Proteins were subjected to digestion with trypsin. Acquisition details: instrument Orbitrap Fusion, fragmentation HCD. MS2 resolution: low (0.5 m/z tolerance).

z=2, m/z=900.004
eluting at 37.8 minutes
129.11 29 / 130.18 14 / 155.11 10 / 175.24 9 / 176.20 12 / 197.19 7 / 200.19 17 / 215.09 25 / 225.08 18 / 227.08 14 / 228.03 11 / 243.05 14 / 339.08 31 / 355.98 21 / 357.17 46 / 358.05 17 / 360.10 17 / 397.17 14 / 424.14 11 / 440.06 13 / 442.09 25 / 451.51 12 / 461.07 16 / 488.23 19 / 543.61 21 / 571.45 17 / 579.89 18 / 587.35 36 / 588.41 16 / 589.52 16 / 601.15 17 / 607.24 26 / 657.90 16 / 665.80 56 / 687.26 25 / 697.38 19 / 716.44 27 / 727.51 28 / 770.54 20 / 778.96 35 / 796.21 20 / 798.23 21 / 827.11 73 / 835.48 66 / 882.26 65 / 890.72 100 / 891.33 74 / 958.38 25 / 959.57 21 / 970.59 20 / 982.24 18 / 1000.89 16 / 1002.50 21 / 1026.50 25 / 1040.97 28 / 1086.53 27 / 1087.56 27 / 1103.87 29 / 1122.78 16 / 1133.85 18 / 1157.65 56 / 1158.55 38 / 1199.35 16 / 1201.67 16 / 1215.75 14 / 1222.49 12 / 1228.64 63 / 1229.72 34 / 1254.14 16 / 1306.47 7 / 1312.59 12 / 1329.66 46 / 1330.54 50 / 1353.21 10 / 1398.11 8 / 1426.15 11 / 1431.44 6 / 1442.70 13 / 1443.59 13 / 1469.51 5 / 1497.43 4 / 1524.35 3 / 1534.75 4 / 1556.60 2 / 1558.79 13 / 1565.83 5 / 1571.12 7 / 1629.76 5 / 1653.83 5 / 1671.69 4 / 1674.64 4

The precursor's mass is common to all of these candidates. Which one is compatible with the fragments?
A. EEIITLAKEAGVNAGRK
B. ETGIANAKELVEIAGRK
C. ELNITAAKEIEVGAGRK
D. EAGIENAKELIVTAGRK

Option C: ELNITAAKEIEVGAGRK.

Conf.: 0.99
Fragment assignments:
ion	m/z
y(1)-H2O+	129.11
a(2)+	215.09
b(2)-H2O+	225.08
b(2)+	243.05
b(3)-H2O+	339.08
b(3)+	357.17
y(3)+	360.10
y(5)+	488.23
y(6)+	587.35
y(6)+ M+1	588.41
y(13)++	665.80
y(7)+	716.44
y(15)++	778.96
b(16)++	827.11
y(16)++	835.48
precursor-H2O++	890.72
y(9)+	958.38
b(9)+	970.59
y(10)+	1086.53
y(11)+	1157.65
y(11)+ M+1	1158.55
y(12)+	1228.64
y(12)+ M+1	1229.72
y(13)+	1329.66
y(14)+	1442.70
y(14)+ M+1	1443.59